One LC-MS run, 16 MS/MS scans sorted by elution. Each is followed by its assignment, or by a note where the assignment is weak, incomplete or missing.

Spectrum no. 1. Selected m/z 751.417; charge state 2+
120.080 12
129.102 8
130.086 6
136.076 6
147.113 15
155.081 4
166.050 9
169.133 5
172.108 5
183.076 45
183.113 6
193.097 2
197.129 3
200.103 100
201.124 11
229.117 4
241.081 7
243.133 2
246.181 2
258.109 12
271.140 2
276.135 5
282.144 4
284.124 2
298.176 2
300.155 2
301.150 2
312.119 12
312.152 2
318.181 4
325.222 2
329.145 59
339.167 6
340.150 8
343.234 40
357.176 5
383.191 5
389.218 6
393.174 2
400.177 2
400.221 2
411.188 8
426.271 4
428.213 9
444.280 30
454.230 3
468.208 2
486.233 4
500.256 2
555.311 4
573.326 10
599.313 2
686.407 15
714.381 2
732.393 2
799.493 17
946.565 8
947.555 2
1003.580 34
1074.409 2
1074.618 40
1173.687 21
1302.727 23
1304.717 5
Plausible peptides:
1) AQEVAGFLLETPVK	0.99
Annotation: 120.080 is imm. F | 129.102 is y1-H2O | 130.086 is y1-NH3 | 147.113 is y1 | 169.133 is internal-PV-CO | 172.108 is a2 | 183.076 is b2-NH3 | 197.129 is internal-PV | 200.103 is b2 | 201.124 is internal-EV-CO | 229.117 is internal-EV | 243.133 is internal-LE | 246.181 is y2 | 258.109 is internal-QE | 276.135 is internal-AGF | 282.144 is internal-EVA-H2O | 298.176 is internal-TPV | 300.155 is internal-EVA | 301.150 is a3 | 312.119 is b3-NH3 | 318.181 is internal-GFL | 325.222 is y3-H2O | 329.145 is b3 | 339.167 is internal-QEV-H2O | 343.234 is y3 | 357.176 is internal-QEV | 389.218 is internal-AGFL | 400.221 is a4 | 411.188 is b4-NH3 | 426.271 is y4-H2O | 428.213 is b4 | 444.280 is y4 | 555.311 is y5-H2O | 573.326 is y5 | 686.407 is y6 | 799.493 is y7 | 946.565 is y8 | 1003.580 is y9 | 1074.618 is y10 | 1173.687 is y11 | 1302.727 is y12

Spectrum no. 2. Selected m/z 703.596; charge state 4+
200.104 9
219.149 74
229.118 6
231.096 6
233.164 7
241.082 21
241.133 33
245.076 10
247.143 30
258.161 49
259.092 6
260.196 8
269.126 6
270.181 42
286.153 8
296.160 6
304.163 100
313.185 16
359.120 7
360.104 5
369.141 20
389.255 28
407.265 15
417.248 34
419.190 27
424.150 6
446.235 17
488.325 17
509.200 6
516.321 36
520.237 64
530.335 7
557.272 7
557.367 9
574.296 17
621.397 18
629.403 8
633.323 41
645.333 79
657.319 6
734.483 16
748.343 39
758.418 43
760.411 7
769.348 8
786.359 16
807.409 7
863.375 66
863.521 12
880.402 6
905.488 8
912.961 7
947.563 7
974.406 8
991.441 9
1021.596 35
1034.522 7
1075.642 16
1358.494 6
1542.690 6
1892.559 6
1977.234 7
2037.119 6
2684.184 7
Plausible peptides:
1) QALSQEEIQNKVDFM(ox)EFLAQNNAK	0.90
Annotation: 200.104 is b2 | 296.160 is b3-NH3 | 313.185 is b3 | 446.235 is y4 | 557.272 is y5-NH3 | 574.296 is y5 | 645.333 is y6 | 657.319 is b6 | 758.418 is y7 | 769.348 is b7-NH3 | 786.359 is b7 | 807.409 is b14-NH3++ | 880.402 is b15-H2O++ | 905.488 is y8 | 1034.522 is y9
Probably co-isolated: EEQGTEITLFLK, 2+, precursor 704.37. Ions: 259.092 is b2 | 260.196 is y2 | 407.265 is y3 | 621.397 is y5 | 734.483 is y6 | 863.521 is y7 | 1021.596 is y9

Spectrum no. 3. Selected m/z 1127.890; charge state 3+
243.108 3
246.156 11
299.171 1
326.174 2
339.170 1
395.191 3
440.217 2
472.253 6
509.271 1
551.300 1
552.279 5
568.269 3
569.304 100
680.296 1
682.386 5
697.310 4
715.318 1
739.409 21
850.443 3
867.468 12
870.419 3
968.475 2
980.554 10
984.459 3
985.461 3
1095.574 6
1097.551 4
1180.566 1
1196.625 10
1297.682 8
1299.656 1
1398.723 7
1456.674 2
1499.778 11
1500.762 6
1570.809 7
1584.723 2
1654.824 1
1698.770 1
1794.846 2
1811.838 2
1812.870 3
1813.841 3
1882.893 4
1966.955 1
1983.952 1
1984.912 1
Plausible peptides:
1) ETLNQEPRPDFEQNIATTTTDIQGLPPEAR	0.50
2) ETLNQEPRPDFEQNLATTTTDIQGLPPEAR	0.50
Annotation, assuming the first: 243.108 is internal-NQ | 246.156 is y2 | 299.171 is internal-NIA | 326.174 is b3-H2O | 395.191 is internal-PPEA | 440.217 is b4-H2O | 472.253 is y4 | 551.300 is y5-H2O | 552.279 is y5-NH3 | 568.269 is b5-H2O | 569.304 is y5 | 682.386 is y6 | 697.310 is b6-H2O | 715.318 is b6 | 739.409 is y7 | 850.443 is y8-NH3 | 867.468 is y8 | 968.475 is b8 | 980.554 is y9 | 1095.574 is y10 | 1180.566 is b10 | 1196.625 is y11 | 1297.682 is y12 | 1398.723 is y13 | 1456.674 is b12 | 1499.778 is y14 | 1570.809 is y15 | 1584.723 is b13 | 1698.770 is b14 | 1794.846 is b15-NH3 | 1811.838 is b15 | 1882.893 is b16 | 1983.952 is b17

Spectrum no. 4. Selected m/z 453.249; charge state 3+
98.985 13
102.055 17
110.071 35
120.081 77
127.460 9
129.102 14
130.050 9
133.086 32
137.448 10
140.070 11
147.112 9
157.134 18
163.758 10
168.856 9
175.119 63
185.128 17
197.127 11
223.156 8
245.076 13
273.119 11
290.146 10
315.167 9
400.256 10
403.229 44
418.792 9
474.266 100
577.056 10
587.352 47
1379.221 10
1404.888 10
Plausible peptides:
1) LSNLDEVLALDR	0.99
Annotation: 102.055 is imm. E | 157.134 is internal-LA-CO | 175.119 is y1 | 185.128 is internal-LA | 245.076 is internal-DE | 273.119 is y2-NH3 | 290.146 is y2 | 315.167 is b3 | 403.229 is y3 | 474.266 is y4 | 587.352 is y5

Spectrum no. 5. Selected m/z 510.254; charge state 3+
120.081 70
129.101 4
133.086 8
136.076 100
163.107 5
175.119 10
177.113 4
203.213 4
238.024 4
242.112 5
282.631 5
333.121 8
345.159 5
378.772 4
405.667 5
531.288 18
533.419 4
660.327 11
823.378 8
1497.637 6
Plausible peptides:
1) TC(cam)ALLFYENLER	0.90
Annotation: 120.081 is imm. F | 136.076 is imm. Y | 175.119 is y1 | 333.121 is b3 | 345.159 is internal-C(cam)AL | 531.288 is y4 | 660.327 is y5

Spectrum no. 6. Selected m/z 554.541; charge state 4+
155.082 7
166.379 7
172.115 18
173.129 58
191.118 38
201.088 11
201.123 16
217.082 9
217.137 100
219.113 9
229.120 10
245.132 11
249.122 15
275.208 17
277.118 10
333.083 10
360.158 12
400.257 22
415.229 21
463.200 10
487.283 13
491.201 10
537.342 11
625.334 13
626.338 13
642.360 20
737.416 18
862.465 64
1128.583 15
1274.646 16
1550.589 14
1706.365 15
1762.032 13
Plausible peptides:
1) KSQALNVEAFENFAEYVKK	0.90
Annotation: 275.208 is y2 | 415.229 is b4 | 537.342 is y4 | 625.334 is b6-NH3 | 642.360 is b6 | 737.416 is y6 | 1274.646 is y10

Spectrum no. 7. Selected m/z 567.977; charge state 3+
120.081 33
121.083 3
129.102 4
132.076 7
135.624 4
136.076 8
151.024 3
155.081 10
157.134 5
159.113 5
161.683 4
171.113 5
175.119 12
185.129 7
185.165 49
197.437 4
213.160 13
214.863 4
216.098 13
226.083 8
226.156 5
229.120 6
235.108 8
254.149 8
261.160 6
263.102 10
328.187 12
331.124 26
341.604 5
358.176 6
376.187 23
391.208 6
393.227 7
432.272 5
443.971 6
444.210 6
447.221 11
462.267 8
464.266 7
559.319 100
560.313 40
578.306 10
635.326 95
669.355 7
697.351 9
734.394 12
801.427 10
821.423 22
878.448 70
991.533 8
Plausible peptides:
1) VLDFLALENQPTSVR	0.90
Annotation: 120.081 is imm. F | 121.083 is imm. F isotope | 175.119 is y1 | 185.165 is a2 | 213.160 is b2 | 328.187 is b3 | 376.187 is internal-LDF | 447.221 is internal-DFLA | 462.267 is y4 | 559.319 is y5 | 801.427 is y7

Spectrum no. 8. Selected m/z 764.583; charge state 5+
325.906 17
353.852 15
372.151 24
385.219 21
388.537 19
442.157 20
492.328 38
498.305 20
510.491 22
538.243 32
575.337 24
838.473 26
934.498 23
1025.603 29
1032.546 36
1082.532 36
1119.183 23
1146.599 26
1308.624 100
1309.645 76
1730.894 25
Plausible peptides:
1) KLIHPNDDVNMSQSSNDTFPTAMHIVSVLEITHK	0.60
Annotation: 385.219 is y3 | 442.157 is internal-PNDD | 492.328 is b4 | 498.305 is y4 | 538.243 is internal-PTAMH | 838.473 is y15++ | 1025.603 is y9 | 1032.546 is b9 | 1146.599 is b10

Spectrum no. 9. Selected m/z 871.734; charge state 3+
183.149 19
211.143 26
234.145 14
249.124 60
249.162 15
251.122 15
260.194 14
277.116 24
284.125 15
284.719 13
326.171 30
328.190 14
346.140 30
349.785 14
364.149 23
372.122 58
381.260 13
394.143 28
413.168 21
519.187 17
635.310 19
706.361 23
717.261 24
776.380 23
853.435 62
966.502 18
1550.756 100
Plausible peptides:
1) (pyro)-QEMFDTAASVPGEETAIFAEAC(cam)KK	0.90
Annotation: 284.125 is internal-PGE | 346.140 is internal-FDT-H2O | 364.149 is internal-FDT | 372.122 is b3 | 394.143 is internal-MFD | 413.168 is internal-PGEE | 519.187 is b4 | 635.310 is y5 | 706.361 is y6 | 717.261 is b6-H2O | 853.435 is y7 | 966.502 is y8 | 1550.756 is y14

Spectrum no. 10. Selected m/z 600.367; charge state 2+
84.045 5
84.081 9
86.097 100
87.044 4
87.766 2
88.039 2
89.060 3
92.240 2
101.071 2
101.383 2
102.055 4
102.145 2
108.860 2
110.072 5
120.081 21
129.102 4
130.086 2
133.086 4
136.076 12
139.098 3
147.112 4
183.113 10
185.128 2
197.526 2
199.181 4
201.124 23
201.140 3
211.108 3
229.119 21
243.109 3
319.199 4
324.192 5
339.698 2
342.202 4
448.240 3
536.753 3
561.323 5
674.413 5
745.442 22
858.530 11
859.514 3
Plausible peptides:
1) EVILALLEATK	0.99
Annotation: 84.045 is imm. E-H2O | 84.081 is imm. K-NH3 | 86.097 is imm. L/I | 102.055 is a1 | 129.102 is y1-H2O | 130.086 is y1-NH3 | 147.112 is y1 | 185.128 is internal-LA | 201.124 is a2 | 211.108 is b2-H2O | 229.119 is b2 | 319.199 is y3 | 324.192 is b3-H2O | 342.202 is b3 | 448.240 is y4 | 561.323 is y5 | 674.413 is y6 | 745.442 is y7 | 858.530 is y8

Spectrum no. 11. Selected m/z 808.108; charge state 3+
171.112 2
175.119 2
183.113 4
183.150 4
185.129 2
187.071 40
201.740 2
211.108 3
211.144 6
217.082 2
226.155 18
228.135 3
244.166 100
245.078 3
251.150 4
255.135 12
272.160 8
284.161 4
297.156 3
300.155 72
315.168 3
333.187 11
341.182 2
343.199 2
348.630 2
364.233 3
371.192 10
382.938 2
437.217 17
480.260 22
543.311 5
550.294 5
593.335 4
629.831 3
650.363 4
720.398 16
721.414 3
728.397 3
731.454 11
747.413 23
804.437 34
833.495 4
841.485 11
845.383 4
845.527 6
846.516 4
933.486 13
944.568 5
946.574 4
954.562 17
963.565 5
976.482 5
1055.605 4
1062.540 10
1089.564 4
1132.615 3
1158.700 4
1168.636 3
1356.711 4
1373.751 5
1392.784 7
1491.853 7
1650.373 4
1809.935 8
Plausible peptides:
1) DALAPLLESHNNAIGLLHLADPK	0.90
Annotation: 187.071 is b2 | 226.155 is y2-H2O | 244.166 is y2 | 272.160 is y5++ | 300.155 is b3 | 341.182 is y3-H2O | 343.199 is a4 | 364.233 is internal-LLH | 371.192 is b4 | 437.217 is internal-HLAD | 543.311 is y5 | 963.565 is y9

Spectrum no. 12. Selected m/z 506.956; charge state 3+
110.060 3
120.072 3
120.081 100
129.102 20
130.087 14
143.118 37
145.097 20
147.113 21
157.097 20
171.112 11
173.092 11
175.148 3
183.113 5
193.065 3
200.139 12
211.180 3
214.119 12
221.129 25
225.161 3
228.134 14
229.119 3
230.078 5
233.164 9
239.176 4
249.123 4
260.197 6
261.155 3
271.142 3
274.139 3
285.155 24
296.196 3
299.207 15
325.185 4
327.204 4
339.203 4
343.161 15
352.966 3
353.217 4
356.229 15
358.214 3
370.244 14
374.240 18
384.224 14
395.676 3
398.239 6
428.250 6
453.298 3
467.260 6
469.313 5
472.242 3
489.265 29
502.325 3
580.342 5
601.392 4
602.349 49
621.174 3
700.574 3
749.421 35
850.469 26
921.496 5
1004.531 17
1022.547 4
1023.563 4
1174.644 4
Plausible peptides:
1) VGGIGITATFLDNLK	0.99
Annotation: 120.081 is imm. F | 129.102 is a2 | 130.087 is y1-NH3 | 143.118 is internal-GI-CO | 145.097 is internal-TA-CO | 147.113 is y1 | 157.097 is b2 | 171.112 is internal-GI | 173.092 is internal-TA | 200.139 is internal-NL-CO | 214.119 is b3 | 221.129 is internal-TF-CO | 228.134 is internal-NL | 229.119 is internal-LD | 230.078 is internal-DN | 249.123 is internal-TF | 260.197 is y2 | 274.139 is internal-TAT | 285.155 is internal-GGIG | 299.207 is a4 | 327.204 is b4 | 343.161 is internal-LDN | 356.229 is y3-H2O | 374.240 is y3 | 384.224 is b5 | 472.242 is y4-NH3 | 489.265 is y4 | 580.342 is b7-H2O | 602.349 is y5 | 749.421 is y6 | 850.469 is y7 | 921.496 is y8 | 1004.531 is y9-H2O | 1022.547 is y9 | 1174.644 is y11-H2O

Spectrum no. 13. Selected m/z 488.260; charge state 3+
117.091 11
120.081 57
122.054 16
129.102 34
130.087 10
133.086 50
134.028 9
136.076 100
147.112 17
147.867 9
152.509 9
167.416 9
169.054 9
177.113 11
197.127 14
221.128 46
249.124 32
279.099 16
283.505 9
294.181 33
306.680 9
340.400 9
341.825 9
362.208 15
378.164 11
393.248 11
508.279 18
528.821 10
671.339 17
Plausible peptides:
1) TFLAYPVYDVFK	0.99
Annotation: 120.081 is imm. F | 129.102 is y1-H2O | 130.087 is y1-NH3 | 136.076 is imm. Y | 147.112 is y1 | 197.127 is y3++ | 221.128 is a2 | 249.124 is b2 | 279.099 is internal-YD | 294.181 is y2 | 362.208 is b3 | 378.164 is internal-VYD | 393.248 is y3 | 508.279 is y4 | 671.339 is y5

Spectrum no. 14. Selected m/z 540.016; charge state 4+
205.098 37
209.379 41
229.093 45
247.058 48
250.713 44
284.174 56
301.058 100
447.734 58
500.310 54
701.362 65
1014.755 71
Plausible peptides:
1) NNLYGMVFGLNSFDITSHK	0.60
Annotation: 229.093 is b2 | 284.174 is y2

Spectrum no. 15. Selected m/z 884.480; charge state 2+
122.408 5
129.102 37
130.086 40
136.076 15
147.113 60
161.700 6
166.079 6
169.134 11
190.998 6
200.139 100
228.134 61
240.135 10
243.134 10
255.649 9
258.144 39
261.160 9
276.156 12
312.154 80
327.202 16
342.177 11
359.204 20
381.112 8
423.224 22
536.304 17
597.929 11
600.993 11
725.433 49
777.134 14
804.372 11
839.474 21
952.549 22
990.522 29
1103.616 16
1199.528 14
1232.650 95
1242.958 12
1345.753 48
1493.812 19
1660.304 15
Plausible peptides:
1) ILSRLDEYLELFEK	0.90
Annotation: 129.102 is y1-H2O | 130.086 is y1-NH3 | 136.076 is imm. Y | 147.113 is y1 | 258.144 is y2-H2O | 276.156 is y2 | 423.224 is y3 | 536.304 is y4 | 990.522 is b8 | 1103.616 is b9 | 1232.650 is b10 | 1345.753 is b11

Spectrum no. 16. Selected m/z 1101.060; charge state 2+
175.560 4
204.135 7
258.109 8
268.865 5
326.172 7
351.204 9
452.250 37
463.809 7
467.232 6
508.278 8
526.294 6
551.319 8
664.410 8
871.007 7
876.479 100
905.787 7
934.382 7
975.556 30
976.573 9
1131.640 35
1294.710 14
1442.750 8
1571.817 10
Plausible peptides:
1) ASLSGSQEFYGVVPDLVTFGK	0.90
Annotation: 204.135 is y2 | 258.109 is internal-QE | 326.172 is internal-PDL | 351.204 is y3 | 452.250 is y4 | 467.232 is internal-FYGV | 551.319 is y5 | 664.410 is y6 | 876.479 is y8 | 975.556 is y9 | 1131.640 is y11 | 1294.710 is y12

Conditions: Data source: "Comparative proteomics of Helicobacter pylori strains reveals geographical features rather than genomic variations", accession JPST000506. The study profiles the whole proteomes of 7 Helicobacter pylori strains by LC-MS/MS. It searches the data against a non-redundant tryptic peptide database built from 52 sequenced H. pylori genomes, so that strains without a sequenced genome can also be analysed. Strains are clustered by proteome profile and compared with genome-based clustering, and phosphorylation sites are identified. Sample conditions: organism: Helicobacter pylori. The peptides come from proteins digested with trypsin.